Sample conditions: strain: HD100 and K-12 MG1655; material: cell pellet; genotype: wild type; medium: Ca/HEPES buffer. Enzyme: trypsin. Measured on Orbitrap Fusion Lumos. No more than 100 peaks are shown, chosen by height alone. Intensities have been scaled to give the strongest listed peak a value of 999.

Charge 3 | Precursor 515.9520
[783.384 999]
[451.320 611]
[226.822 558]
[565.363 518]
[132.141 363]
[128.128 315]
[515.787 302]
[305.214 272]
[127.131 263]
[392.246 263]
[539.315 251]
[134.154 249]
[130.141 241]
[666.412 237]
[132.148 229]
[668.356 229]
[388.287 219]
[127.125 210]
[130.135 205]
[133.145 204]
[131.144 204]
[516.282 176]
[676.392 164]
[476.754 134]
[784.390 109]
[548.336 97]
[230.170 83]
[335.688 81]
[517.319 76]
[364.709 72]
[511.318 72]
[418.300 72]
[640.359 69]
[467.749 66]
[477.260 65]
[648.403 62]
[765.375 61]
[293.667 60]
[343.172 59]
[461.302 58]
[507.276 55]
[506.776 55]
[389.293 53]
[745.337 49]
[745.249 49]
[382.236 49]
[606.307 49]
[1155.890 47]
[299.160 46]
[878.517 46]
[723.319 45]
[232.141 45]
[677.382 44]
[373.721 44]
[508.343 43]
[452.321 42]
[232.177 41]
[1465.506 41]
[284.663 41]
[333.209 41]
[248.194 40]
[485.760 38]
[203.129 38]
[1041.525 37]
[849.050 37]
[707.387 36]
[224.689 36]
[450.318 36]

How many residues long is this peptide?
Peptide length = 8 residues.

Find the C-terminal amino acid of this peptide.
K, lysine.

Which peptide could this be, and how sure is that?
[TMTpro]-SFEDPTNK[TMTpro] (0.99)

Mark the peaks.
127.125 is reporter ion, 127.131 is reporter ion, 128.128 is reporter ion, 130.135 is reporter ion, 130.141 is reporter ion, 131.144 is reporter ion, 132.141 is reporter ion, 132.148 is reporter ion, 133.145 is reporter ion, 134.154 is reporter ion, 305.214 is intact tag, 373.721 is y4-NH3++, 382.236 is y4++, 392.246 is b1, 451.320 is y1, 452.321 is y1 isotope, 511.318 is a2, 539.315 is b2, 548.336 is y2-NH3, 565.363 is y2, 640.359 is a3, 648.403 is y3-H2O, 666.412 is y3, 668.356 is b3, 765.375 is b4-H2O, 783.384 is b4, 784.390 is b4 isotope